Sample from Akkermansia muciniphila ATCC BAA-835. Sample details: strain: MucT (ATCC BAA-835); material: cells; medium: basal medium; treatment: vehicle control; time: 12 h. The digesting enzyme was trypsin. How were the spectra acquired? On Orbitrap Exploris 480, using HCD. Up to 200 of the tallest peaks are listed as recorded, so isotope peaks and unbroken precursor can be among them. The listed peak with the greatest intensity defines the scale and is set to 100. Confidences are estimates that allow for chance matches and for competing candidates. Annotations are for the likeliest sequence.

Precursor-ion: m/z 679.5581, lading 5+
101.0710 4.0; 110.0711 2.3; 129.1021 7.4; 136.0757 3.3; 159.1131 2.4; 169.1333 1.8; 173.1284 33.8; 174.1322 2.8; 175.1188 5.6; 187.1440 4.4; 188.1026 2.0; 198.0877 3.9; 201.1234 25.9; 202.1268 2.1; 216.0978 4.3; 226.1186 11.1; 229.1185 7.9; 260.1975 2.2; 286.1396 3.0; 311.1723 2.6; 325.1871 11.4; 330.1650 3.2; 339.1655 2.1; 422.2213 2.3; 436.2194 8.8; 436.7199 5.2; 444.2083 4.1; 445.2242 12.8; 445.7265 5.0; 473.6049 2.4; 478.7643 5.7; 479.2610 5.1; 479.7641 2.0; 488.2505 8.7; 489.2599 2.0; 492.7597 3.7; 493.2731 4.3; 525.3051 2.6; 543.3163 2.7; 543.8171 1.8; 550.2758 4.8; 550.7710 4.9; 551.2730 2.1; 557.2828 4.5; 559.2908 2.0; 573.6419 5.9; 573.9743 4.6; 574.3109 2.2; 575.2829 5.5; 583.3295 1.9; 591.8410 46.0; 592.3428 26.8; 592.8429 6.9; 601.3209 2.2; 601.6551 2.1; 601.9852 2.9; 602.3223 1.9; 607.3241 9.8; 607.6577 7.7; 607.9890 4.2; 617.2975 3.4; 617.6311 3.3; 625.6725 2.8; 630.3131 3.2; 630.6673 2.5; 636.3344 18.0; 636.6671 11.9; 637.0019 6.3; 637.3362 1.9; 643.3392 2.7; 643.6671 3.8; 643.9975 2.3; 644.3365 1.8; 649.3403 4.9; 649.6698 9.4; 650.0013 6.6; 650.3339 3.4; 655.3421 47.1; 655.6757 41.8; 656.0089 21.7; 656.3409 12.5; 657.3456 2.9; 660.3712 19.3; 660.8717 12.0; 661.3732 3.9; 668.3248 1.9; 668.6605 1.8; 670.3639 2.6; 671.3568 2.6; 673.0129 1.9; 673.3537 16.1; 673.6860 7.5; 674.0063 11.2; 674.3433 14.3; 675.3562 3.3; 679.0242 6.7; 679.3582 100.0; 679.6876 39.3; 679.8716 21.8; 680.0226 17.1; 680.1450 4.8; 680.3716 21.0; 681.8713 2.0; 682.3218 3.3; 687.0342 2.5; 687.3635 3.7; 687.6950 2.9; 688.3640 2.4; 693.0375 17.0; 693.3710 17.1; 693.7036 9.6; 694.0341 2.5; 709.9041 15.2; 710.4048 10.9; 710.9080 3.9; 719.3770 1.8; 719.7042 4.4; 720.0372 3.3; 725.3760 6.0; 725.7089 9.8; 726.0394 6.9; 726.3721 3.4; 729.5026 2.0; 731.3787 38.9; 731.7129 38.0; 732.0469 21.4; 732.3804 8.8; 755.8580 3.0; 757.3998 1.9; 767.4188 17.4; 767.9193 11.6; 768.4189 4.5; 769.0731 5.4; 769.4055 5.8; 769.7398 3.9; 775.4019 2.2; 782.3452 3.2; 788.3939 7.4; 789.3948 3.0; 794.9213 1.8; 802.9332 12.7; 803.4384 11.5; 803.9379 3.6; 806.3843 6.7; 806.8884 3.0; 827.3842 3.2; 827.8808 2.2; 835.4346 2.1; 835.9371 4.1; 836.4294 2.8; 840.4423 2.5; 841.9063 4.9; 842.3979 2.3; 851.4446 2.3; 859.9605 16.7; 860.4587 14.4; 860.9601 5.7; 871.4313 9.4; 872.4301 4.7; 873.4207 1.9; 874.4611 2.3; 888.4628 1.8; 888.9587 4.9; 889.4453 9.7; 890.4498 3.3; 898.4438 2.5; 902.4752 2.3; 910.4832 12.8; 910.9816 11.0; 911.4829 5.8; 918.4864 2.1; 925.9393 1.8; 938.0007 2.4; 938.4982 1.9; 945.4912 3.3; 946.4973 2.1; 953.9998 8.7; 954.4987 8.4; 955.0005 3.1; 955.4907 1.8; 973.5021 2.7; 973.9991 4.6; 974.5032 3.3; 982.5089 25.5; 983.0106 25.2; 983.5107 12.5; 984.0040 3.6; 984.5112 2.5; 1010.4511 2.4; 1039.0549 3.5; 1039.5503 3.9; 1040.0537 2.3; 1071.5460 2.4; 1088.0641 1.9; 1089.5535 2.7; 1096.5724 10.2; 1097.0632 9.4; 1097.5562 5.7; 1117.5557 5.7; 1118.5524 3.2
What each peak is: {"175.1188": "y1", "543.3163": "y9 2+", "591.8410": "y10 2+", "660.3712": "y11 2+", "709.9041": "y12 2+", "473.6049": "y12 3+", "767.4188": "y13 2+", "802.9332": "y14 2+", "859.9605": "y15 2+", "573.6419": "y15 3+", "910.4832": "y16 2+", "607.3241": "y16 3+", "953.9998": "y17 2+", "636.3344": "y17 3+", "982.5089": "y18 2+", "655.3421": "y18 3+", "1039.0549": "y19 2+", "693.0375": "y19 3+", "1096.5724": "y20 2+", "731.3787": "y20 3+", "769.0731": "y21 3+", "201.1234": "b2", "525.3051": "b5", "775.4019": "b7", "874.4611": "b8", "1089.5535": "b10", "583.3295": "y10-NH3 2+", "851.4446": "y15-NH3 2+", "945.4912": "y17-NH3 2+", "973.5021": "y18-H2O 2+", "973.9991": "y18-NH3 2+", "1071.5460": "b10-H2O", "173.1284": "a2", "188.1026": "int(NT-CO)", "198.0877": "int(NT-H2O)", "216.0978": "int(NT)", "226.1186": "int(PQ)", "229.1185": "int(ID)", "286.1396": "int(DLG)", "325.1871": "int(VPQ)", "330.1650": "int(TID)", "444.2083": "int(NTID)", "488.2505": "int(PQVY)", "575.2829": "int(PQVYS)", "101.0710": "imm(Q)", "110.0711": "imm(H)", "136.0757": "imm(Y)", "174.1322": "a2 13C", "202.1268": "b2 13C", "543.8171": "y9 2+ 13C", "573.9743": "y15 3+ 13C", "574.3109": "y15 3+ 13C2", "592.3428": "y10 2+ 13C", "592.8429": "y10 2+ 13C2", "607.6577": "y16 3+ 13C", "607.9890": "y16 3+ 13C2", "636.6671": "y17 3+ 13C", "637.0019": "y17 3+ 13C2", "637.3362": "y17 3+ 13C3", "655.6757": "y18 3+ 13C", "656.0089": "y18 3+ 13C2", "656.3409": "y18 3+ 13C3", "660.8717": "y11 2+ 13C", "661.3732": "y11 2+ 13C2", "693.3710": "y19 3+ 13C", "693.7036": "y19 3+ 13C2", "694.0341": "y19 3+ 13C3", "710.4048": "y12 2+ 13C", "710.9080": "y12 2+ 13C2", "731.7129": "y20 3+ 13C", "732.0469": "y20 3+ 13C2", "732.3804": "y20 3+ 13C3", "767.9193": "y13 2+ 13C", "768.4189": "y13 2+ 13C2", "769.4055": "y21 3+ 13C", "769.7398": "y21 3+ 13C2", "803.4384": "y14 2+ 13C", "803.9379": "y14 2+ 13C2", "860.4587": "y15 2+ 13C", "860.9601": "y15 2+ 13C2", "910.9816": "y16 2+ 13C", "911.4829": "y16 2+ 13C2", "954.4987": "y17 2+ 13C", "955.0005": "y17 2+ 13C2", "974.5032": "y18-NH3 2+ 13C", "983.0106": "y18 2+ 13C", "983.5107": "y18 2+ 13C2", "984.0040": "y18 2+ 13C3", "1039.5503": "y19 2+ 13C", "1040.0537": "y19 2+ 13C2"}
Best match: TVPQVYSVNTIDLGSTNADVHPPFKRPVGER
Confidence: firm, 99%
Mods: none
Calculated mass: 3392.7477 Da
Error: +1.9 ppm
Explained intensity: 60%
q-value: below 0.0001
Taxon: Akkermansia muciniphila
Residues the ladder does not order: T1-V2, P3-V5, Y6-S7, N9-T10, P23-E30